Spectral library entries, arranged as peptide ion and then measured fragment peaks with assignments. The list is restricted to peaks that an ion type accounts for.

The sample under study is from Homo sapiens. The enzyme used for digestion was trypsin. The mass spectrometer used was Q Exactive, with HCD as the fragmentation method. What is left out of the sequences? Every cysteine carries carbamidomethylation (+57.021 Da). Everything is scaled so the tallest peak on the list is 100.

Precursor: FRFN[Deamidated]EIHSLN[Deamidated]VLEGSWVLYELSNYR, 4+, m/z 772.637
136.076 ... 51 [immonium Y]
159.092 ... 100 [immonium W]
173.129 ... 5 [SL-CO internal]
175.120 ... 17 [y1]
201.124 ... 14 [SL internal]
249.161 ... 21 [LY-CO internal]
265.119 ... 6 [YE-CO internal]
277.155 ... 5 [LY internal]
293.114 ... 23 [YE internal]
338.182 ... 25 [y2]
452.228 ... 20 [y3]
473.232 ... 14 [b7 2+]
539.259 ... 55 [y4]
566.277 ... 6 [b4]
630.806 ... 65 [b10 2+]
635.315 ... 6 [y5-NH3]
652.341 ... 61 [y5]
680.341 ... 47 [b11 2+]
695.322 ... 7 [b5]
736.880 ... 21 [b12 2+]
781.384 ... 56 [y6]
801.403 ... 32 [b13 2+]
808.400 ... 15 [b6]
829.911 ... 33 [b14 2+]
830.412 ... 44 [b14 2+ isotope]
864.425 ... 82 [b15-H2O 2+]
873.433 ... 57 [b15 2+]
944.446 ... 88 [y7]
957.469 ... 17 [b16-H2O 2+]
957.956 ... 22 [b16-NH3 2+]
966.475 ... 17 [b16 2+]
1007.494 ... 7 [b17-NH3 2+]
1016.005 ... 12 [b17 2+]
1057.537 ... 52 [y8]
1072.551 ... 6 [b18 2+]
1156.597 ... 14 [y9]
How sure: 0.95

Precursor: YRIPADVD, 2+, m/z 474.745
134.045 ... 7 [y1]
136.076 ... 11 [immonium Y]
141.102 ... 2 [PA-CO internal]
169.097 ... 2 [PA internal]
215.102 ... 2 [y2-H2O]
233.113 ... 3 [y2]
265.660 ... 2 [b4 2+]
284.125 ... 8 [PAD internal]
303.146 ... 12 [b2-NH3]
320.173 ... 10 [b2]
358.690 ... 2 [b6 2+]
383.193 ... 1 [PADV internal]
397.208 ... 2 [IPAD internal]
405.262 ... 3 [a3]
416.228 ... 2 [b3-NH3]
433.257 ... 10 [b3]
516.234 ... 1 [y5]
573.353 ... 5 [a5]
601.347 ... 10 [b5]
699.356 ... 1 [b6-NH3]
716.374 ... 100 [b6]
787.443 ... 4 [a7]
815.441 ... 4 [b7]
How sure: 0.99

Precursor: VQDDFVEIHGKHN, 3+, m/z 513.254
133.061 ... 20 [y1]
195.088 ... 19 [HG internal]
211.108 ... 51 [b2-NH3]
219.150 ... 34 [FV-CO internal]
228.135 ... 41 [b2]
229.119 ... 23 [VE internal]
231.062 ... 47 [DD internal]
235.108 ... 23 [DF-CO internal]
247.147 ... 17 [FV internal]
251.151 ... 14 [IH internal]
252.110 ... 18 [y2-H2O]
253.093 ... 15 [y2-NH3]
263.103 ... 17 [DF internal]
270.120 ... 90 [y2]
296.651 ... 24 [y5 2+]
323.183 ... 53 [HGK internal]
353.193 ... 16 [y6 2+]
376.188 ... 16 [FVE internal]
378.130 ... 60 [DDF internal]
380.195 ... 15 [EIH internal]
398.215 ... 15 [y3]
408.710 ... 18 [y7-H2O 2+]
417.716 ... 21 [y7 2+]
455.237 ... 66 [y4]
467.252 ... 32 [y8 2+]
477.201 ... 18 [DDFV internal]
540.784 ... 32 [y9 2+]
575.273 ... 22 [y5-NH3]
588.230 ... 24 [b5-NH3]
592.296 ... 100 [y5]
598.293 ... 31 [y10 2+]
655.812 ... 38 [y11 2+]
705.380 ... 49 [y6]
711.329 ... 32 [y12-NH3 2+]
816.411 ... 20 [y7-H2O]
817.404 ... 27 [y7-NH3]
834.424 ... 66 [y7]
933.493 ... 30 [y8]
How sure: 0.99